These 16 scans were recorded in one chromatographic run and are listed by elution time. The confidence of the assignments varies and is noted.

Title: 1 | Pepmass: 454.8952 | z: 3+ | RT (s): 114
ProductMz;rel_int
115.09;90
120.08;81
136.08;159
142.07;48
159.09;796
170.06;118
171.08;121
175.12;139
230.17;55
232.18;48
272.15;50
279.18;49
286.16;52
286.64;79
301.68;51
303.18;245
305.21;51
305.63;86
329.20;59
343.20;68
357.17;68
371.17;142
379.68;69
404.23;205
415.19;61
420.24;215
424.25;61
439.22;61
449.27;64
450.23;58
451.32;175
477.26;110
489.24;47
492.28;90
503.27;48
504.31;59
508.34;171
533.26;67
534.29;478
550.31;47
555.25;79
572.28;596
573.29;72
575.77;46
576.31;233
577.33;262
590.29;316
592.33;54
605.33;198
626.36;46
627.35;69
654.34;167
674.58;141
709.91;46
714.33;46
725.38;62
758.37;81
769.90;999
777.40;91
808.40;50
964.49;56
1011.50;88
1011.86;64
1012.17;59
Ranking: not identified
Precursor neutral mass: 1361.664 Da

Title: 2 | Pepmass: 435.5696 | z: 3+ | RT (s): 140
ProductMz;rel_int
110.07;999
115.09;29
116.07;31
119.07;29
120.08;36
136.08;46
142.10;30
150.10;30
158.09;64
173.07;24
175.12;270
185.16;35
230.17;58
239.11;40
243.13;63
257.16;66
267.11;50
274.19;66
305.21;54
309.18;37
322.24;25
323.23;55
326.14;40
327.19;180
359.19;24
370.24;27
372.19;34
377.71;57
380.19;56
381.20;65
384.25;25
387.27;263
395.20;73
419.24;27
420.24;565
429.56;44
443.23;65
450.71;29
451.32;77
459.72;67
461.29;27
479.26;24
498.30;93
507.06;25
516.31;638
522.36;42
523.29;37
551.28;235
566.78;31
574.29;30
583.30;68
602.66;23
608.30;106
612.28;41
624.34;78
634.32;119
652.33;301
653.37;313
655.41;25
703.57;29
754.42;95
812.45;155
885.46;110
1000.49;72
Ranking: {"[+304.2071]-DMTHELVR": 0.99}
Elemental formula: C49[13C]7H94N14[15N]2O17S; Backbone bonds with an ion: 7 of 7; Protein: Tensin-1 (TNS1, Q9HBL0); Location: 1622-1629; Precursor neutral mass: 1303.687 Da
Marked peaks:
m/z 110.07: immonium H
m/z 158.09: y1-NH3
m/z 175.12: y1
m/z 239.11: int TH
m/z 243.13: int EL
m/z 257.16: y2-NH3
m/z 267.11: int HE
m/z 274.19: y2
m/z 305.21: tag ion
m/z 327.19: y5(2+)
m/z 370.24: y3-NH3
m/z 377.71: y6(2+)
m/z 380.19: int HEL
m/z 387.27: y3
m/z 395.20: b4(2+)
m/z 420.24: b1
m/z 429.56: precursor-H2O(3+)
m/z 443.23: y7(2+)
m/z 450.71: b5-H2O(2+)
m/z 459.72: b5(2+)
m/z 479.26: int HELV
m/z 498.30: y4-H2O
m/z 516.31: y4
m/z 523.29: a2
m/z 551.28: b2
m/z 624.34: a3
m/z 634.32: b3-H2O
m/z 652.33: b3
m/z 653.37: y5
m/z 754.42: y6
m/z 885.46: y7

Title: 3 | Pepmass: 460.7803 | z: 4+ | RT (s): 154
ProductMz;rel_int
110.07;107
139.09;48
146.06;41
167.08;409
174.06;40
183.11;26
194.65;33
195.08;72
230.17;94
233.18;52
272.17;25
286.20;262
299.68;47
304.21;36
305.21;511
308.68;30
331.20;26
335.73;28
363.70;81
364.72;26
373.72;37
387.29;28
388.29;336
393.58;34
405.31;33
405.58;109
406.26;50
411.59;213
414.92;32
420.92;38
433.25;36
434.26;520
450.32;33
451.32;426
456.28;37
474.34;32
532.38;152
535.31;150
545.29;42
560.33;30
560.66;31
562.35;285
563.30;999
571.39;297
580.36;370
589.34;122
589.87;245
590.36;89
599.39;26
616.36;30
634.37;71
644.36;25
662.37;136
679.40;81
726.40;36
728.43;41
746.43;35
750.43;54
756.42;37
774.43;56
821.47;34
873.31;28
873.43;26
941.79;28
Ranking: {"[+304.2071]-EEVK[+304.2071]S[-18.0106]PEK[+304.2071]": 0.80, "[+304.2071]-EEVK[+304.2071]SPE[-18.0106]K[+304.2071]": 0.10}
Protein: Neurofilament heavy polypeptide (NEFH, P12036); Location: 791-798; Precursor neutral mass: 1839.092 Da
Marked peaks (first sequence):
m/z 139.09: int S[-18.0106]P-CO
m/z 167.08: int S[-18.0106]P
m/z 305.21: tag ion
m/z 364.72: y4-H2O(2+)
m/z 373.72: y4(2+)
m/z 393.58: y5(3+)
m/z 406.26: a1
m/z 434.26: b1
m/z 451.32: y1
m/z 456.28: precursor-H2O(4+)
m/z 532.38: int VK[+304.2071]
m/z 535.31: a2
m/z 545.29: b2-H2O
m/z 562.35: y2-H2O
m/z 563.30: b2
m/z 580.36: y2
m/z 589.87: y5(2+)
m/z 634.37: a3
m/z 644.36: b3-H2O
m/z 662.37: b3
m/z 728.43: y4-H2O
m/z 746.43: y4

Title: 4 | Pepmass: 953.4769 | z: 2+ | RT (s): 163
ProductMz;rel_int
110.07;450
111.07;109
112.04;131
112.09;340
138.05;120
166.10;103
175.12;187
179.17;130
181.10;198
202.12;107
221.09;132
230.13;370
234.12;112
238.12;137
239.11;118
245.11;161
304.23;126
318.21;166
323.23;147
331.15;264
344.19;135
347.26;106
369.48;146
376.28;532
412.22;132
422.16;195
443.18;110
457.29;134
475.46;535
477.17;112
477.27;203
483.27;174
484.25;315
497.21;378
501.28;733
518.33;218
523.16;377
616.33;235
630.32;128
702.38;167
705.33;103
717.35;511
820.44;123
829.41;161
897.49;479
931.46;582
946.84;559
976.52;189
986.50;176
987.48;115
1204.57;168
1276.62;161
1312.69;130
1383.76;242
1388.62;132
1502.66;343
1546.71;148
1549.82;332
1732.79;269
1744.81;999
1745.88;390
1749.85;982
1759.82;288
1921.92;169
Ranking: {"[+304.2071]-VD[-18.0106]NSSLTGESEPQTR": 0.30, "[+304.2071]-VDNS[-18.0106]SLTGESEPQTR": 0.05, "other": 0.65}
Precursor neutral mass: 1904.939 Da
Marked peaks (first sequence):
m/z 112.09: immonium R-NH3
m/z 175.12: y1
m/z 376.28: a1
m/z 483.27: y4-H2O
m/z 484.25: y4-NH3
m/z 501.28: y4
m/z 630.32: y5
m/z 702.38: b4
m/z 717.35: y6
m/z 986.50: b7-NH3
m/z 1204.57: y11
m/z 1276.62: b10
m/z 1388.62: b11-NH3
m/z 1502.66: y14

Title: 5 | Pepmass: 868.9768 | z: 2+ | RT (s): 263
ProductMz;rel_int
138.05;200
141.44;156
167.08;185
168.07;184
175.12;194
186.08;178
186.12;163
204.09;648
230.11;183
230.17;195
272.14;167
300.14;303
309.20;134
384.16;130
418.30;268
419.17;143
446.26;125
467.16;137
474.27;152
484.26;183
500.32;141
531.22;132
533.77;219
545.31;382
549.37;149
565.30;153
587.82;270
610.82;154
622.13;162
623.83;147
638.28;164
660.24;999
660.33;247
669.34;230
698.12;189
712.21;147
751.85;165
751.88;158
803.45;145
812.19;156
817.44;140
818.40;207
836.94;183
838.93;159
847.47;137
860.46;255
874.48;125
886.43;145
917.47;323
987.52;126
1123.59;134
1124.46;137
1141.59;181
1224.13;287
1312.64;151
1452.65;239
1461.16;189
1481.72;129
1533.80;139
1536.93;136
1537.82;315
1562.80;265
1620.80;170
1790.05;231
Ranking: {"[+304.2071]-SRLASVSADAEVAR isolated at M+1": 0.60, "other": 0.40}
Precursor neutral mass: 1735.939 Da (M+1 peak)
Marked peaks:
m/z 175.12: y1
m/z 474.27: y4
m/z 545.31: y5
m/z 587.82: b9-NH3(2+)
m/z 660.33: y6
m/z 818.40: y8
m/z 917.47: y9

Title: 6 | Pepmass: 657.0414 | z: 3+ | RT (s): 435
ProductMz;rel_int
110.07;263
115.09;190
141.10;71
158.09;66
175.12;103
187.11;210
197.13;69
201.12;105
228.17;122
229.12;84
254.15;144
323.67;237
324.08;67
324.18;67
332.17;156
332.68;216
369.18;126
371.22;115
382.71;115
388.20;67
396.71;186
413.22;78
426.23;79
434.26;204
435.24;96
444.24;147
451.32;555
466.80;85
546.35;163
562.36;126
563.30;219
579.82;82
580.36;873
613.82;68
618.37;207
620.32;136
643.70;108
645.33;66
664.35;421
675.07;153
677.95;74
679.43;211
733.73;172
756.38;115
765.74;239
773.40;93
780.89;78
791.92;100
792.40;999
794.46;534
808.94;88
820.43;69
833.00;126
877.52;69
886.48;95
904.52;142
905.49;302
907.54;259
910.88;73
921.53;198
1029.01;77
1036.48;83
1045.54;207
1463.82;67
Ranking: {"[+304.2071]-EETQLRLDVEK[+304.2071] isolated at M+1": 0.60, "[+304.2071]-EETQ[+0.9840]LRLDVEK[+304.2071]": 0.30}
Protein: Protein RUFY3 (RUFY3, Q7L099); Location: 351-361; Precursor neutral mass: 1968.102 Da (M+1 peak)
Marked peaks (first sequence):
m/z 201.12: int LD-CO
m/z 229.12: int LD
m/z 434.26: b1
m/z 451.32: y1
m/z 562.36: y2-H2O
m/z 563.30: b2
m/z 580.36: y2
m/z 664.35: b3
m/z 679.43: y3
m/z 792.40: b4
m/z 794.46: y4
m/z 905.49: b5
m/z 907.54: y5

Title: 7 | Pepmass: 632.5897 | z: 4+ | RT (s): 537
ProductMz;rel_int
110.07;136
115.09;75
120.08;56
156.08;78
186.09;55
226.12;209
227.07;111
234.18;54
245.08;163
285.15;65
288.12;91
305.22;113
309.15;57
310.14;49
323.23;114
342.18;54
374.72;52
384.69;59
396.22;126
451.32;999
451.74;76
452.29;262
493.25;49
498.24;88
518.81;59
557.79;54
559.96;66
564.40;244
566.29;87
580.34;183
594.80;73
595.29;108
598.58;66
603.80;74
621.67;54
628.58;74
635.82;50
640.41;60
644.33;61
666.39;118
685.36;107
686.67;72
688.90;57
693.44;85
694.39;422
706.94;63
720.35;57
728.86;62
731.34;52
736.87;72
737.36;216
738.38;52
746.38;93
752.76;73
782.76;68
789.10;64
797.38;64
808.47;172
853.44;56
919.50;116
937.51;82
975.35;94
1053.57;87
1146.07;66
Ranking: {"[+304.2071]-FQNPQTEGVNAVEDEIK[+304.2071] isolated at M+1": 0.99}
Elemental formula: C98[13C]14H178N24[15N]4O37; Backbone bonds with an ion: 8 of 16; Protein: AP2-associated protein kinase 1 (AAK1, Q2M2I8); Location: 202-218; Precursor neutral mass: 2526.330 Da (M+1 peak)
Marked peaks:
m/z 120.08: immonium F
m/z 285.15: int VNA
m/z 288.12: int TEG
m/z 305.22: tag ion
m/z 342.18: int GVNA
m/z 396.22: y4-NH3(2+)
m/z 451.32: y1
m/z 564.40: y2
m/z 580.34: b2
m/z 666.39: a3
m/z 693.44: y3
m/z 694.39: b3
m/z 808.47: y4
m/z 919.50: b5
m/z 937.51: y5

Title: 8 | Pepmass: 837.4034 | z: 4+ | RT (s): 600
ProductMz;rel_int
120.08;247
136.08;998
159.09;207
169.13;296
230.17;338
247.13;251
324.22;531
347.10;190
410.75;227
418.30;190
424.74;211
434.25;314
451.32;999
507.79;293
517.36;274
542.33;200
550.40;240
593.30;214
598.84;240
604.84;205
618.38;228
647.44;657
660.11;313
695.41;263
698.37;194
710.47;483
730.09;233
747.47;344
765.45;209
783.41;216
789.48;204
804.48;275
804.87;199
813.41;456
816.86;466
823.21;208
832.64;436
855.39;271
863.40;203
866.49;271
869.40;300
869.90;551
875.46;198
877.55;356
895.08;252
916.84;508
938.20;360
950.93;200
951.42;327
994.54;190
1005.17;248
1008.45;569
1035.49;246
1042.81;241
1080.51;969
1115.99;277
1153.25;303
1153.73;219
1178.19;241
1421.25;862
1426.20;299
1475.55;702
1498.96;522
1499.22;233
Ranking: {"[+304.2071]-TLLDHEYDDDSEYNVDSYSMPVK[+304.2071] isolated at M+3": 0.90}
Elemental formula: C134[13C]14H221N29[15N]4O52S; Backbone bonds with an ion: 6 of 22; Protein: Clavesin-2 (CLVS2, Q5SYC1); Location: 264-286; Precursor neutral mass: 3345.584 Da (M+3 peak)
Marked peaks:
m/z 136.08: immonium Y
m/z 324.22: y3(2+)
m/z 424.74: y5-NH3(2+)
m/z 451.32: y1
m/z 647.44: y3
m/z 747.47: b4
m/z 804.87: b11(2+)
m/z 869.40: b12(2+)
m/z 869.90: b12(2+) 13C
m/z 950.93: b13(2+)
m/z 951.42: b13(2+) 13C

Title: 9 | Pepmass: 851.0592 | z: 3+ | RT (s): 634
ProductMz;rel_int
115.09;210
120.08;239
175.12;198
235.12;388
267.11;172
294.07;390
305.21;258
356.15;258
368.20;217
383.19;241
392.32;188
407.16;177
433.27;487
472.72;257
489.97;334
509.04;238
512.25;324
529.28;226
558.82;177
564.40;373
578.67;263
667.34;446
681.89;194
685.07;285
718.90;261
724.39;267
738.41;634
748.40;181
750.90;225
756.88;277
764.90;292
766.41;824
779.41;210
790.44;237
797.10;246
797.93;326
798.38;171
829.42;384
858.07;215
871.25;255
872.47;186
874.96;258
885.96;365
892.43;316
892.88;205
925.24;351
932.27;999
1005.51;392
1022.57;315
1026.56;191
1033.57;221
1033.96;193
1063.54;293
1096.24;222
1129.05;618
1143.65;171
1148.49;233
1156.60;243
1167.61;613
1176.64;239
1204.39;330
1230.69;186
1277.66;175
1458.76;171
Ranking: {"[+304.2071]-QM[+15.9949]SVPGIFNPHEIPEEMC[+57.0215]D isolated at M+1": 0.99}
Elemental formula: C103[13C]7H169N25[15N]2O36S3; Backbone bonds with an ion: 9 of 18; Protein: Exportin-1 (XPO1, O14980); Location: 1053-1071; Precursor neutral mass: 2550.156 Da (M+1 peak)
Marked peaks:
m/z 120.08: immonium F
m/z 294.07: y2
m/z 305.21: tag ion
m/z 356.15: int PEE
m/z 433.27: b1
m/z 667.34: b3
m/z 738.41: a4
m/z 748.40: b4-H2O
m/z 764.90: b11(2+)
m/z 766.41: b4
m/z 829.42: b12(2+)
m/z 885.96: b13(2+)
m/z 892.88: y15(2+)
m/z 1033.57: b7
m/z 1063.54: b16(2+)
m/z 1129.05: b17(2+)
m/z 1230.69: b9-CH4SO
m/z 1277.66: b9-NH3

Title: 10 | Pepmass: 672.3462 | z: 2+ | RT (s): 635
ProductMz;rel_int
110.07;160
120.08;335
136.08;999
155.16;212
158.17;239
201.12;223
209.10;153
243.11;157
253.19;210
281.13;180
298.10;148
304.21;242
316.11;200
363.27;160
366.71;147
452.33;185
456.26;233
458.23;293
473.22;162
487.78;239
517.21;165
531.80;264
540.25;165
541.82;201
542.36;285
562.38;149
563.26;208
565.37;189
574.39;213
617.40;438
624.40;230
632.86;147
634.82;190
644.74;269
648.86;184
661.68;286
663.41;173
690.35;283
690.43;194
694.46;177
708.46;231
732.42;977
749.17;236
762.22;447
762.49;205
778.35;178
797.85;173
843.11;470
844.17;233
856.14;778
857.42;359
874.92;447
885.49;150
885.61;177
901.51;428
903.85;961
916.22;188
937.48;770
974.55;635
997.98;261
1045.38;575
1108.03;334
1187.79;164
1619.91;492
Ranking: {"[+304.2071]-IAQDLEMYG": 0.35, "other": 0.65}
Precursor neutral mass: 1342.678 Da
Marked peaks:
m/z 136.08: immonium Y
m/z 617.40: b3
m/z 732.42: b4
m/z 974.55: b6

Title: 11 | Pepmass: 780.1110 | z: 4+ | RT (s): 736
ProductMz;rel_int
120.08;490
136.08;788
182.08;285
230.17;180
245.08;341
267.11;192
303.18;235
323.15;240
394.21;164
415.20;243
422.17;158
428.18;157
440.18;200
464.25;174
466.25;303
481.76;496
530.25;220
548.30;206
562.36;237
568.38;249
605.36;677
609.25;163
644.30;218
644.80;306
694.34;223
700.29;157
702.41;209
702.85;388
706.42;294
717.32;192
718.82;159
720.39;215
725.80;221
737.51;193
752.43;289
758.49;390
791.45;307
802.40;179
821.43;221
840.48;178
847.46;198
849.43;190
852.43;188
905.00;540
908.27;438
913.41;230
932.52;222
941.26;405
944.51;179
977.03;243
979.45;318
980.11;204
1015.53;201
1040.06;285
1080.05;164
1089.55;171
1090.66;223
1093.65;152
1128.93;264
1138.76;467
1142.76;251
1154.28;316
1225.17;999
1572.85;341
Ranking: {"[+304.2071]-NSVDELNNNVEAVSQTSSSSFQYMY": 0.60, "other": 0.40}
Precursor neutral mass: 3116.415 Da
Marked peaks:
m/z 120.08: immonium F
m/z 136.08: immonium Y
m/z 182.08: y1
m/z 605.36: b3
m/z 720.39: b4
m/z 821.43: a5
m/z 849.43: b5
m/z 944.51: b6-H2O

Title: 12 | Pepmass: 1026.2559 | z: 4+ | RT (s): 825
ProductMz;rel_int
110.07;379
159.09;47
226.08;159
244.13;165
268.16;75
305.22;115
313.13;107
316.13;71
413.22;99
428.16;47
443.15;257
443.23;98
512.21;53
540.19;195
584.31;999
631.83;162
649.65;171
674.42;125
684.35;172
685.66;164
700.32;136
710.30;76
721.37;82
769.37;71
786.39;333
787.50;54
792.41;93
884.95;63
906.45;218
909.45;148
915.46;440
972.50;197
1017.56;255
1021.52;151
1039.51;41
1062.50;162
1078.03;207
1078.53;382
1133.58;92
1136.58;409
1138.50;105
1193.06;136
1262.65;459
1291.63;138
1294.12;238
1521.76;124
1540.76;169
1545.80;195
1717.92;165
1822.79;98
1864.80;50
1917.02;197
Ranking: {"[+304.2071]-QLQIDDPDHFGSATLPDDDPVAWIELDAHPPGSAR isolated at M+2": 0.90}
Elemental formula: C175[13C]7H272N46[15N]2O60; Backbone bonds with an ion: 13 of 34; Protein: Stonin-2 (STON2, Q8WXE9); Location: 387-421; Precursor neutral mass: 4100.994 Da (M+2 peak)
Marked peaks:
m/z 110.07: immonium H
m/z 159.09: immonium W
m/z 244.13: y5(2+)
m/z 268.16: int PVA
m/z 540.19: int PDDDP
m/z 584.31: y6
m/z 631.83: y12(2+)
m/z 674.42: b3
m/z 721.37: y7
m/z 787.50: b4
m/z 792.41: y8
m/z 906.45: b14-H2O(2+)
m/z 915.46: b14(2+)
m/z 1017.56: b6
m/z 1078.03: b17(2+)
m/z 1078.53: b17(2+) 13C
m/z 1193.06: b19(2+)
m/z 1262.65: y12
m/z 1294.12: y25(2+)
m/z 1540.76: b25(2+)

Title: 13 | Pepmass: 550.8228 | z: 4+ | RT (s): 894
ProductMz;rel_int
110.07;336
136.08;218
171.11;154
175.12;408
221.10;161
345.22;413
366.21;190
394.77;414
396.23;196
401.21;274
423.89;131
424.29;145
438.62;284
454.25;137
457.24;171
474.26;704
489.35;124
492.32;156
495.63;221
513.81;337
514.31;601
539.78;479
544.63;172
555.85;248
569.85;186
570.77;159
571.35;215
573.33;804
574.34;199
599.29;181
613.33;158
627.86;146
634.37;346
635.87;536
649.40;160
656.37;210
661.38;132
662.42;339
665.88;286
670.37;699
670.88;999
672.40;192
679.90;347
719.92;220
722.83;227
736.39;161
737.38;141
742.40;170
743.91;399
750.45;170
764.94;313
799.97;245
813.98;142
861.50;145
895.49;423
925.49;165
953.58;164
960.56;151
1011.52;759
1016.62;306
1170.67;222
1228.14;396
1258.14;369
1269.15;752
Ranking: {"[+304.2071]-IPFVQHLMSVAVVEAVR isolated at M+1": 0.99}
Elemental formula: C95[13C]7H168N24[15N]2O25S; Backbone bonds with an ion: 8 of 16; Protein: Biotin--protein ligase (HLCS, P50747); Location: 538-554; Precursor neutral mass: 2199.262 Da (M+1 peak)
Marked peaks:
m/z 110.07: immonium H
m/z 175.12: y1
m/z 345.22: y3
m/z 457.24: y4-NH3
m/z 474.26: y4
m/z 513.81: b6(2+)
m/z 573.33: y5
m/z 635.87: b8(2+)
m/z 662.42: b3
m/z 670.37: b9-H2O(2+)
m/z 670.88: b9-NH3(2+)
m/z 672.40: y6
m/z 719.92: b10-H2O(2+)
m/z 813.98: b12(2+)

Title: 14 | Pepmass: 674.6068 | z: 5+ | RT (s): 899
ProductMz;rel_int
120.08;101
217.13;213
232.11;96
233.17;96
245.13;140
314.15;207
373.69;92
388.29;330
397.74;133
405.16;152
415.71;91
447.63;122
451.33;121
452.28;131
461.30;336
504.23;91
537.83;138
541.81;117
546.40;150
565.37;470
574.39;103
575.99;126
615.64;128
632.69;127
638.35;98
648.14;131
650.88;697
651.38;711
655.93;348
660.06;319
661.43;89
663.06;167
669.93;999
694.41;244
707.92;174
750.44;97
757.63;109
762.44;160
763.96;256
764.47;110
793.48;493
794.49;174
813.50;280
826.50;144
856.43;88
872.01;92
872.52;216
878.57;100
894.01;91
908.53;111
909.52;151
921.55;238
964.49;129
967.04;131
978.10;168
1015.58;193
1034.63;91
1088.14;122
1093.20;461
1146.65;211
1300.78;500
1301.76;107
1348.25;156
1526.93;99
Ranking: {"[+304.2071]-FLEVIK[+304.2071]PFC[+57.0215]VILPEIQK[+304.2071]PER isolated at M+1": 0.99}
Elemental formula: C140[13C]21H262N30[15N]6O38S; Backbone bonds with an ion: 11 of 19; Protein: Protein transport protein Sec61 subunit alpha isoform 1 (SEC61A1, P61619); Location: 5-24; Precursor neutral mass: 3367.998 Da (M+1 peak)
Marked peaks:
m/z 120.08: immonium F
m/z 405.16: int PFC[+57.0215]
m/z 452.28: b1
m/z 504.23: int PFC[+57.0215]V
m/z 537.83: y6(2+)
m/z 565.37: b2
m/z 650.88: y8(2+)
m/z 651.38: y8(2+) 13C
m/z 661.43: b6-NH3(2+)
m/z 669.93: b6(2+)
m/z 694.41: b3
m/z 763.96: y10(2+)
m/z 793.48: b4
m/z 813.50: y11(2+)
m/z 872.01: b9(2+)
m/z 872.52: b9(2+) 13C
m/z 921.55: b10(2+)
m/z 967.04: y13(2+)
m/z 978.10: b11(2+)
m/z 1015.58: y14(2+)
m/z 1034.63: b12(2+)
m/z 1526.93: y10

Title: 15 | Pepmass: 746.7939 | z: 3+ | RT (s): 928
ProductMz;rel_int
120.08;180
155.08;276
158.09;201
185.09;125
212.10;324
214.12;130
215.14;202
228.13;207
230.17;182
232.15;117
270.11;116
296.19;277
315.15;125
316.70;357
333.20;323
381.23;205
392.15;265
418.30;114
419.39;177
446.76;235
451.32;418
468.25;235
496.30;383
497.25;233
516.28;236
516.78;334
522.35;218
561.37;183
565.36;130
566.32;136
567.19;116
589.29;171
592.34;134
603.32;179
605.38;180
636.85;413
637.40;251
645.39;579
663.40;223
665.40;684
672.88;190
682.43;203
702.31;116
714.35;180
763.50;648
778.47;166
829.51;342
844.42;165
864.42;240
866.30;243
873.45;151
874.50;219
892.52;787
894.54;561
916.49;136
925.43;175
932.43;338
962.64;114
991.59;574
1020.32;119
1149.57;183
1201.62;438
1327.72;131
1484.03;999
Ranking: {"[+304.2071]-NFVINVVN[+0.9840]RLGAIAK[+304.2071] isolated at M+1": 0.90}
Elemental formula: C90[13C]14H175N23[15N]4O26; Backbone bonds with an ion: 8 of 14; Protein: Collagen alpha-2(VI) chain (COL6A2, P12110); Location: 636-650; Precursor neutral mass: 2237.360 Da (M+1 peak)
Marked peaks:
m/z 120.08: immonium F
m/z 451.32: y1
m/z 522.35: y2
m/z 566.32: b2
m/z 637.40: a3
m/z 665.40: b3
m/z 672.88: b9-NH3(2+)
m/z 763.50: y5
m/z 778.47: b4
m/z 874.50: b5-H2O
m/z 892.52: b5
m/z 991.59: b6

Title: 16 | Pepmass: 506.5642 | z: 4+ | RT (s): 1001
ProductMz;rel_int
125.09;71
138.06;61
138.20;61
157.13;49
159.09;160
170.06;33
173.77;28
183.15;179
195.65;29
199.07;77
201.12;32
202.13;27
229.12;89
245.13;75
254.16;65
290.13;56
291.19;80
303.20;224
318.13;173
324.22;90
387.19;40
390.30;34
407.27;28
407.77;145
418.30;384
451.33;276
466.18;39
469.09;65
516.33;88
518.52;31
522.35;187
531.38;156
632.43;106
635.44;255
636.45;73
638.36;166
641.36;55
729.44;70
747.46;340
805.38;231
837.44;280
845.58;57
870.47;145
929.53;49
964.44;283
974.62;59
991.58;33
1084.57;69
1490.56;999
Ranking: {"[+304.2071]-ILTDIMWPIIAK[+304.2071] isolated at M+1": 0.99}
Elemental formula: C84[13C]14H162N16[15N]4O22S; Backbone bonds with an ion: 9 of 11; Protein: Bifunctional coenzyme A synthase (COASY, Q13057); Location: 439-450; Precursor neutral mass: 2022.228 Da (M+1 peak)
Marked peaks:
m/z 159.09: immonium W
m/z 390.30: a1
m/z 418.30: b1
m/z 451.33: y1
m/z 516.33: y6(2+)
m/z 522.35: y2
m/z 531.38: b2
m/z 632.43: b3
m/z 635.44: y3
m/z 729.44: b4-H2O
m/z 747.46: b4
m/z 845.58: y5
m/z 991.58: b6

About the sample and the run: The sample material stems from Homo sapiens. The sample: run type: fraction series; material: spinal cord tissue; extract: high-pH reversed-phase peptide fraction; fraction: 56. Proteolytic enzyme: trypsin. Fragment spectra were generated by HCD and measured on Orbitrap Astral.